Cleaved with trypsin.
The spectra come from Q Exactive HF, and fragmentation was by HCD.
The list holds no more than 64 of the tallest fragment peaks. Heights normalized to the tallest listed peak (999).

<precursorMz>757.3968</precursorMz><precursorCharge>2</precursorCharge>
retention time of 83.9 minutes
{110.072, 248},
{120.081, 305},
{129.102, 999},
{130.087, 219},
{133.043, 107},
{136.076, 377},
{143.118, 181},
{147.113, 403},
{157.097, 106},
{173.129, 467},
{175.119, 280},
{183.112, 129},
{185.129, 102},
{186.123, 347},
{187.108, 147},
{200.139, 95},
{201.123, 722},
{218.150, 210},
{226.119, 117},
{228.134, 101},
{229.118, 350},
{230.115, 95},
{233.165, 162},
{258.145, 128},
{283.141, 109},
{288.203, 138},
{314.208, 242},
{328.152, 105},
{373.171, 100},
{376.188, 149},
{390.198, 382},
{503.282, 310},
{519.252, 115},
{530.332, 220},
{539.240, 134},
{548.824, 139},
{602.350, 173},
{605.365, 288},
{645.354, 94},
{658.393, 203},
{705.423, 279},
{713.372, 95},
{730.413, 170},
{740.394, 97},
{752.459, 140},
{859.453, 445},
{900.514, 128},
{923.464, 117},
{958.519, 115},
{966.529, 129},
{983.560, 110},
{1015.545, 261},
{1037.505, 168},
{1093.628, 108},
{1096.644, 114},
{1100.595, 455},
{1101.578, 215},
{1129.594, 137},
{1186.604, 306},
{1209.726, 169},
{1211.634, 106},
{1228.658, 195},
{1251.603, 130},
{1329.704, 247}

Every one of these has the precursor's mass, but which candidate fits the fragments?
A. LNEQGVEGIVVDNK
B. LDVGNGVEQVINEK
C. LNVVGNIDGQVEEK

LDVGNGVEQVINEK, candidate B. How many b and y ions does each candidate match? 3 for A, 11 for B and 2 for C.

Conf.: confident
Peak labels: 129.102 -> y1-H2O | 130.087 -> y1-NH3 | 147.113 -> y1 | 201.123 -> a2 | 229.118 -> b2 | 258.145 -> y2-H2O | 373.171 -> y3-NH3 | 390.198 -> y3 | 503.282 -> y4 | 602.350 -> y5 | 730.413 -> y6 | 859.453 -> y7 | 958.519 -> y8 | 1015.545 -> y9 | 1129.594 -> y10 | 1186.604 -> y11